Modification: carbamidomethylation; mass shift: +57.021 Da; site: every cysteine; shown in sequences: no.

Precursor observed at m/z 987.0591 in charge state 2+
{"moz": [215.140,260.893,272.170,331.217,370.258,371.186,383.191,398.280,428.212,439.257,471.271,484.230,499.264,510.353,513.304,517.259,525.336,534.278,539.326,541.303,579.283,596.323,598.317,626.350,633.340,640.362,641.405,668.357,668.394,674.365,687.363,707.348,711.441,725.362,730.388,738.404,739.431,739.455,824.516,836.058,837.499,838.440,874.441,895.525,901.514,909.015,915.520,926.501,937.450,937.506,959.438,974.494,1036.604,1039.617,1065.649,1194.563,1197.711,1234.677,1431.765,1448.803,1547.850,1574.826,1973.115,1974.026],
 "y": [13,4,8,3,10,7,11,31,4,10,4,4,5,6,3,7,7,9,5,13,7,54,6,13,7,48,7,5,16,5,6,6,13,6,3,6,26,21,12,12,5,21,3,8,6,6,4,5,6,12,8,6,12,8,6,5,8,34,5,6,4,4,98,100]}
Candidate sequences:
- GVVGIVDVPSIVLEPTHNK | high, 99%
Calculated mass: 1972.0993 Da
Mass error: +2.2 ppm
Backbone bonds with an ion: 10 of 18
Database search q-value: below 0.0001
Measured neutral mass: 1972.104 Da
Residues whose order the peaks leave open: G1-V2, V3-I5, P9-I11, T16-K19
Fragment annotation:
parent 1973.12
y5 596.32
b7 640.36
y11 1234.68
b8 739.43
y7 838.44
a8 711.44
y8 937.51
b11 1036.60
int. VLEP 439.26
b6 525.34
y5-NH3 579.28
y6-H2O 707.35
y6 725.36
y13 1448.80
y17 2+ 909.02
y4 499.26
y13-NH3 1431.77
y14 1547.85

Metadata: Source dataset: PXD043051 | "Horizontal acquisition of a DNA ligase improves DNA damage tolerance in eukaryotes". Organism: Adineta vaga. Sample conditions: material: whole animal soluble protein extract. The protein sample was treated with trypsin for digestion. Mass spectrometer: timsTOF Pro.